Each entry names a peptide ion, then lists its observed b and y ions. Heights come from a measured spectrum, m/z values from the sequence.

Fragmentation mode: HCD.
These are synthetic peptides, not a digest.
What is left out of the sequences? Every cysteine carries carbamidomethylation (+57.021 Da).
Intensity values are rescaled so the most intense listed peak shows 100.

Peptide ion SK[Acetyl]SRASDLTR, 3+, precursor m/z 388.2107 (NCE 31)
175.119	10	y1
251.143	2	b4++
258.145	4	b2
276.167	6	y2
389.251	19	y3
409.728	3	y7++
444.233	7	b8++
453.244	100	y8++
501.278	1	b4
504.278	5	y4
538.296	26	y9++
591.310	5	y5
662.347	9	y6
774.374	3	b7

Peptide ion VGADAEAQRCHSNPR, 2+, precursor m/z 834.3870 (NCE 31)
272.172	11	y2
563.270	22	y9++
610.306	6	y5
663.310	100	y11++
698.805	11	b13++
770.336	6	y6
1396.602	6	b13

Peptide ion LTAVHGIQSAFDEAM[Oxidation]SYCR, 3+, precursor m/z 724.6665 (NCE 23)
175.119	22	y1
215.139	10	b2
335.150	34	y2
366.644	13	y5++
402.162	27	y6++
410.737	12	b8++
454.253	17	b9++
466.684	9	y7++
489.772	38	b10++
498.213	35	y3
522.303	5	b5
524.197	18	y8++
563.306	22	b11++
585.245	94	y4
597.731	50	y9++
620.820	50	b12++
633.250	2	y10++
685.341	49	b13++
692.409	18	b7
720.859	47	b14++
732.280	100	y5
740.795	5	y12++
794.377	24	b15++
803.317	75	y6
820.468	25	b8
837.893	11	b16++
894.377	6	y15++
907.500	13	b9
919.425	3	b17++
932.360	42	y7
978.537	64	b10
999.440	8	b18++
1029.954	3	y18++
1047.387	73	y8
1125.605	24	b11
1194.455	41	y9
1240.632	14	b12
1265.493	2	y10
1369.675	10	b13
1440.712	7	b14

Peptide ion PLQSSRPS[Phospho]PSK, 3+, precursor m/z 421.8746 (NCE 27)
147.113	40	y1
211.144	73	b2
234.145	12	y2
331.198	72	y3
335.188	16	b6++
339.203	26	b3
463.211	47	y8++
513.267	9	b5
527.240	67	y9++
583.782	100	y10++
595.249	14	y5
669.368	5	b6
925.414	24	y8

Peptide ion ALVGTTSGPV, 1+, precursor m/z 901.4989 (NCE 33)
185.128	34	b2
215.139	100	y2
272.160	52	y3
284.197	13	b3
341.218	11	b4
359.193	17	y4
442.266	7	b5
460.240	14	y5
543.314	3	b6
561.288	4	y6
618.309	5	y7
630.346	2	b7
687.367	2	b8
717.378	5	y8

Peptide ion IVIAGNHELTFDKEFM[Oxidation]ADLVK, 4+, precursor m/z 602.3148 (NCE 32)
147.113	46	y1
213.160	100	b2
246.181	17	y2
326.244	5	b3
359.265	21	y3
420.220	2	y7++
474.292	4	y4
545.329	10	y5
548.789	14	y9++
606.302	6	y10++
613.638	7	y15+++
651.652	3	y16+++
670.659	24	y17+++
679.837	5	y11++
683.331	1	b18+++
692.365	10	y6
694.338	65	y18+++
721.026	2	b19+++
730.361	11	y12++
732.033	77	y19+++
765.056	11	y20+++
786.903	10	y13++
839.433	22	y7
851.424	14	y14++
919.953	11	y15++
968.476	23	y8
976.975	2	y16++
1005.485	13	y17++
1024.493	3	b18++
1041.004	16	y18++
1096.571	4	y9
1211.598	3	y10
1358.666	2	y11
1459.714	2	y12

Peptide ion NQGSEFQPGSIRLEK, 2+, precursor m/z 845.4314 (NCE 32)
147.113	4	y1
243.109	20	b2
300.130	7	b3
387.162	5	b4
389.239	1	y3
516.205	4	b5
545.341	6	y4
658.425	2	y5
663.273	5	b6
707.857	2	b13++
724.381	8	y13++
745.457	4	y6
788.410	3	y14++
791.332	2	b7
802.478	4	y7
899.531	100	y8
1027.589	17	y9
1174.658	20	y10
1301.623	2	b12
1303.700	7	y11
1390.733	6	y12
1447.754	16	y13

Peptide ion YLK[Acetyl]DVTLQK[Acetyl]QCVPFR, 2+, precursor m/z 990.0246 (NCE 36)
175.119	25	y1
419.240	100	y3
447.260	42	b3
518.309	11	y4
562.287	26	b4
678.339	28	y5
806.398	34	y6
976.503	47	y7
1104.562	59	y8
1217.646	60	y9
1318.694	88	y10
1417.762	23	y11
1532.789	39	y12

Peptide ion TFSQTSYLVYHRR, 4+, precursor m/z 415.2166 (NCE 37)
175.119	100	y1
234.643	5	y3++
249.123	28	b2
316.175	26	y4++
336.155	4	b3
365.709	51	y5++
422.251	56	y6++
468.279	7	y3
503.783	50	y7++
547.299	26	y8++
631.342	6	y4